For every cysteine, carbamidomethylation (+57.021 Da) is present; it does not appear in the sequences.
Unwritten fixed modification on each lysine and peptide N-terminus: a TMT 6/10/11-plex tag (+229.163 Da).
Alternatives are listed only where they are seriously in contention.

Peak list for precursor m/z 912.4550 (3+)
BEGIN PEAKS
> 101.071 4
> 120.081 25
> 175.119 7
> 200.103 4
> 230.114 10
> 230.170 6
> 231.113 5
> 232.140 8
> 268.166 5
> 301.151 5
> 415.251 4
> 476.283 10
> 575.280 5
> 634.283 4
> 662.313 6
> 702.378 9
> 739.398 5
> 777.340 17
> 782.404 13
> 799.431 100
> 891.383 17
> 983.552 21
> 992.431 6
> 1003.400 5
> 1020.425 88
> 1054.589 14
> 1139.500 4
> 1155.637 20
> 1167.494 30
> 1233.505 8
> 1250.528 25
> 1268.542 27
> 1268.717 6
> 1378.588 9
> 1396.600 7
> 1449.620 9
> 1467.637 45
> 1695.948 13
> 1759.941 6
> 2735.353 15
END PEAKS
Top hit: ANCSDNEFTQALTAAIPPESLTR
Assignment confidence: 99%
Formula: C113[13C]4H188N31[15N]O41S
Explained intensity: 91%
Bonds covered: 17 of 22
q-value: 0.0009
Protein match: MICOS complex subunit MIC60 (IMMT, Q16891)
Precursor neutral mass: 2734.343 Da
Order not shown by the fragments: A1-N2, A15-I16, P18-E19, S20-T22
Fragment matches: 101.07 Q immonium, 120.08 F immonium, 175.12 y(1), 200.10 internal-QA, 230.11 internal-TQ, 230.17 cleaved tag, 301.15 internal-TQA, 415.25 b(2), 476.28 y(4), 575.28 b(3), 662.31 b(4), 702.38 y(6), 777.34 b(5), 782.40 y(7)-NH3, 799.43 y(7), 891.38 b(6), 983.55 y(9), 992.43 a(7), 1003.40 b(7)-NH3, 1020.43 b(7), 1054.59 y(10), 1139.50 a(8), 1155.64 y(11), 1167.49 b(8), 1250.53 b(9)-H2O, 1268.54 b(9), 1268.72 y(12), 1378.59 b(10)-H2O, 1396.60 b(10), 1449.62 b(11)-H2O, 1467.64 b(11), 2735.35 precursor

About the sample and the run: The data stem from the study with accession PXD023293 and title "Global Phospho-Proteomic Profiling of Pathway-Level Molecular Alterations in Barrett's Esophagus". The biological material was derived from Homo sapiens. Sample conditions: material: esophageal biopsy; multiplexed: Barrett's esophagus, paired adjacent normal and non-Barrett's control biopsies. Digestion of the proteins employed trypsin. Instrument: Q Exactive HF-X. The peak lists were processed by MaxQuant, which moves fragments of known charge to their 1+ m/z.